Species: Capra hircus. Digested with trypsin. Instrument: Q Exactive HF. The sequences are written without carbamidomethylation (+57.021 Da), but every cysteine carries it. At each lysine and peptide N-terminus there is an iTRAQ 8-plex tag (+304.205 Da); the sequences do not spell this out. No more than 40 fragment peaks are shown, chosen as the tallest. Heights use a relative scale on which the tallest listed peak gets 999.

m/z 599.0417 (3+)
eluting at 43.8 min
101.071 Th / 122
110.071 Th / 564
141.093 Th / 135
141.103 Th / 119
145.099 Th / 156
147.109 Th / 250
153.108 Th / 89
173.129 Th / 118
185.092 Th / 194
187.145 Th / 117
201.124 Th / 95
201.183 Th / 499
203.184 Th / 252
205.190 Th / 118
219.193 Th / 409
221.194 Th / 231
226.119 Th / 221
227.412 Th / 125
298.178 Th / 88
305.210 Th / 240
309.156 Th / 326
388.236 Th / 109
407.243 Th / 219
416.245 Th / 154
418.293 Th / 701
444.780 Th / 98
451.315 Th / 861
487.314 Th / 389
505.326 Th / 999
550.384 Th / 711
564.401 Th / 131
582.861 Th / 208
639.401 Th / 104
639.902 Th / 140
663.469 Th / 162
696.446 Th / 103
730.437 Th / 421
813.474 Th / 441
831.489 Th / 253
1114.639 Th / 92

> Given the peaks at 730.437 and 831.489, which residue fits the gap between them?
The gap amounts to 101.052; the matching residue is threonine (T) at residue mass 101.048.

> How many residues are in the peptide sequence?
Residues: 11.

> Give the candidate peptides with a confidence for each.
LSPQTVTTIVK
Assignment confidence: high

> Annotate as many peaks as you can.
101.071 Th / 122 [imm(Q)]
110.071 Th / 564 [?]
141.093 Th / 135 [?]
141.103 Th / 119 [?]
145.099 Th / 156 [?]
147.109 Th / 250 [?]
153.108 Th / 89 [?]
173.129 Th / 118 [internal TV-28]
185.092 Th / 194 [internal SP]
187.145 Th / 117 [?]
201.124 Th / 95 [internal TV]
201.183 Th / 499 [?]
203.184 Th / 252 [?]
205.190 Th / 118 [?]
219.193 Th / 409 [?]
221.194 Th / 231 [?]
226.119 Th / 221 [internal PQ]
227.412 Th / 125 [?]
298.178 Th / 88 [?]
305.210 Th / 240 [whole tag]
309.156 Th / 326 [?]
388.236 Th / 109 [?]
407.243 Th / 219 [?]
416.245 Th / 154 [?]
418.293 Th / 701 [b1]
444.780 Th / 98 [?]
451.315 Th / 861 [y1]
487.314 Th / 389 [b2-18]
505.326 Th / 999 [b2]
550.384 Th / 711 [y2]
564.401 Th / 131 [?]
582.861 Th / 208 [?]
639.401 Th / 104 [?]
639.902 Th / 140 [?]
663.469 Th / 162 [y3]
696.446 Th / 103 [?]
730.437 Th / 421 [b4]
813.474 Th / 441 [b5-18]
831.489 Th / 253 [b5]
1114.639 Th / 92 [b8-18]

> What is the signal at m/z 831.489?
The peak at m/z 831.489 is assigned to b5, which represents the first 5 residues (LSPQT), charge 1+.

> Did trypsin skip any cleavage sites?
It has none.

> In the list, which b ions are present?
b1, b2, b4 and b5.